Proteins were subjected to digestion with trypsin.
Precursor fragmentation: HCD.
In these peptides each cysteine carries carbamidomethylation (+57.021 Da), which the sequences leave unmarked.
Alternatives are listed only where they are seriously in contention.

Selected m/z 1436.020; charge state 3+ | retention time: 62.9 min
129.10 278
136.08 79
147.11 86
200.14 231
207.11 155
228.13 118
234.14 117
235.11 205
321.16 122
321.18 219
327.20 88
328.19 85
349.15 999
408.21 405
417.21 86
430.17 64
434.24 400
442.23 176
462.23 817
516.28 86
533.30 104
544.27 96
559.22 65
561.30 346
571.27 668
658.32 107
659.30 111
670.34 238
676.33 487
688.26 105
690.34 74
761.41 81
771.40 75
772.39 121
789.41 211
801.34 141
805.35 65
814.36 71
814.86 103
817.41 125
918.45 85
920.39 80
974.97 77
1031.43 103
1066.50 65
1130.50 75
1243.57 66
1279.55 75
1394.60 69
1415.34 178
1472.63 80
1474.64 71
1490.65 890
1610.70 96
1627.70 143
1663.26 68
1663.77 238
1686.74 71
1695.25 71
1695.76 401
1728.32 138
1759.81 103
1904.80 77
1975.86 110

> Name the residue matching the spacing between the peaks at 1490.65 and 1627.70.
It works out to 137.05, which fits histidine (H) (residue mass 137.06).

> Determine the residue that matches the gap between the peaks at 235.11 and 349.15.
The residue mass of asparagine (N) is 114.04, which matches the gap of 114.04.

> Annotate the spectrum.
147.11 → y1
234.14 → y2
321.18 → y3
408.21 → y4
571.27 → y5
670.34 → y6
817.41 → y7
918.45 → y8
1279.55 → y11
1490.65 → y13
1627.70 → y14
814.36 → y14^2
1695.25 → y30^2
235.11 → b2
349.15 → b3
462.23 → b4
561.30 → b5
676.33 → b6
789.41 → b7
129.10 → y1-18
1472.63 → y13-18
1610.70 → y14-17
805.35 → y14-18^2
1663.26 → y30-64^2
1686.74 → y30-17^2
544.27 → b5-17
658.32 → b6-18
659.30 → b6-17
771.40 → b7-18
772.39 → b7-17
207.11 → a2
321.16 → a3
434.24 → a4
533.30 → a5
761.41 → a7
200.14 → internal NI-28
228.13 → internal NI
327.20 → internal NIV
328.19 → internal IVD
430.17 → internal PANM[Oxidation]
442.23 → internal NIVD
559.22 → internal PANM[Oxidation]E
688.26 → internal PANM[Oxidation]EE
136.08 → imm. Y
814.86 → y14^2 M+1
1663.77 → y30-64^2 M+1

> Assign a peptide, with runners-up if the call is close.
SFNIVDIKPANM[Oxidation]EELTEVITAAEFHPNSCNTFVYSSSK [99%]

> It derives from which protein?
Serine/threonine-protein phosphatase 2A 55 kDa regulatory subunit B alpha isoform (PPP2R2A, P63151), residues 211 to 248.

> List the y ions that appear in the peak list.
y1, y2, y3, y4, y5, y6, y7, y8, y11, y13, y14 and y30.